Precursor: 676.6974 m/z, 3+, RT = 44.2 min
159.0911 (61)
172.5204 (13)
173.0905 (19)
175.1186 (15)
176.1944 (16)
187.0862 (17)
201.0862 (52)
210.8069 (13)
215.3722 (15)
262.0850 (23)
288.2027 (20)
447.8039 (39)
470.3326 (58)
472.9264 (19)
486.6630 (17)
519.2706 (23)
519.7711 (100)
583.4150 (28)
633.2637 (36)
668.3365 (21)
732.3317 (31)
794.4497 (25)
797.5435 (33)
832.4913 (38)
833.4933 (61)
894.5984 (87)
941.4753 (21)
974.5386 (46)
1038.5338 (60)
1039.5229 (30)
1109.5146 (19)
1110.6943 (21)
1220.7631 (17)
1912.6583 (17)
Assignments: 470.3326 [y4+]; 583.4150 [y5+ +L]; 797.5435 [y7+ +TI]; 894.5984 [y8+ +P]; 447.8039 [y8++]; 633.2637 [b5+]; 732.3317 [b6+ +V]; 668.3365 [b6-CH4SO+]; 159.0911 [immonium W]
Matches:
1) KM(ox)ENNVWSEPTILPILK, probability 0.99
Modifications: oxidation on M2
Elemental formula: C92H150N22O27S
Calculated monoisotopic mass: 2027.0761 Da
Precursor mass error: -2.8 ppm
Matched intensity: 35%
Protein match: Cytochrome c biogenesis protein, transmembrane region (Fjoh_2139, A5FHZ7)
Residues: 589-605
Neutral mass: 2027.070 Da

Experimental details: Source species: Flavobacterium johnsoniae UW101. Conditions of this sample: strain: UW101; extract: SDS-PAGE gel bands, trypsin digest. Enzyme used for proteolysis: trypsin. The instrument in this experiment was Orbitrap Fusion Lumos.